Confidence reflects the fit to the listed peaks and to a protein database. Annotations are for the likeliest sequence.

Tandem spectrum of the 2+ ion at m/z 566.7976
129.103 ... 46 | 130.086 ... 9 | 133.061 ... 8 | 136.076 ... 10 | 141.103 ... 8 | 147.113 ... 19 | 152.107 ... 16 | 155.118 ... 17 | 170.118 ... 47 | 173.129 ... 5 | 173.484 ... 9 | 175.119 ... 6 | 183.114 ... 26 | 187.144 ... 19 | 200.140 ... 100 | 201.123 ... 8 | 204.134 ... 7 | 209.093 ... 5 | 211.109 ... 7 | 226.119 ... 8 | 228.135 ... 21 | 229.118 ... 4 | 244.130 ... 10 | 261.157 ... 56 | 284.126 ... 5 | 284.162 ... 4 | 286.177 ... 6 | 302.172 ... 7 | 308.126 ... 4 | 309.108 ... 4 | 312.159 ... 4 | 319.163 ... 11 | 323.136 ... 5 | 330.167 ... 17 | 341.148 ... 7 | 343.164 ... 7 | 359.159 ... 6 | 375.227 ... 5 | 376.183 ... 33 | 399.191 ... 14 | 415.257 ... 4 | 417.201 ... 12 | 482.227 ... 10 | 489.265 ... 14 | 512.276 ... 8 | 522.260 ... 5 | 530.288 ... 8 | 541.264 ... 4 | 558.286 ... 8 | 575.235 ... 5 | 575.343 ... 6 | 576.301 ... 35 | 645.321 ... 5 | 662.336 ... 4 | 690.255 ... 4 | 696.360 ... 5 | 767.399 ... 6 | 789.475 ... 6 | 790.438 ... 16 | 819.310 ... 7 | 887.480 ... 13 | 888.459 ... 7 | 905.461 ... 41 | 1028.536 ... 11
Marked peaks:
147.113 → y1 +K
261.157 → y2 +N
376.183 → y3 +D
489.265 → y4 +I
576.301 → y5 +S
790.438 → y6 +K[hydroxyisobutyryl]
905.461 → y7 +D
228.135 → b2 +NL
343.164 → b3 +D
129.103 → y1-H2O
130.086 → y1-NH3
244.130 → y2-NH3
359.159 → y3-NH3
211.109 → b2-NH3
200.140 → a2
558.286 → p-NH3(2+)
173.129 → internal-SI-CO
183.114 → internal-SI-H2O
201.123 → internal-SI
229.118 → internal-LD
284.162 → internal-K[hydroxyisobutyryl]S-H2O
302.172 → internal-K[hydroxyisobutyryl]S
330.167 → internal-DK[hydroxyisobutyryl]
399.191 → internal-DK[hydroxyisobutyryl]S-H2O
415.257 → internal-K[hydroxyisobutyryl]SI
417.201 → internal-DK[hydroxyisobutyryl]S
530.288 → internal-LDK[hydroxyisobutyryl]S
Putative peptide: NLDK[hydroxyisobutyryl]SIDNK [fairly high]
Mods: hydroxyisobutyrylation on K4; Calculated monoisotopic mass: 1131.5772 Da; Explained intensity: 63%; Backbone bonds with an ion: 7 of 8; Measured neutral mass: 1131.581 Da; Order taken from the database: N1-L2

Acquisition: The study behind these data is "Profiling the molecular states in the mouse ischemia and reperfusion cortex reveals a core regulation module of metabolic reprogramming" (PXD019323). The sample was taken from Mus musculus. Proteolysis: trypsin. Fragment spectra were generated by HCD and measured on Q Exactive Plus.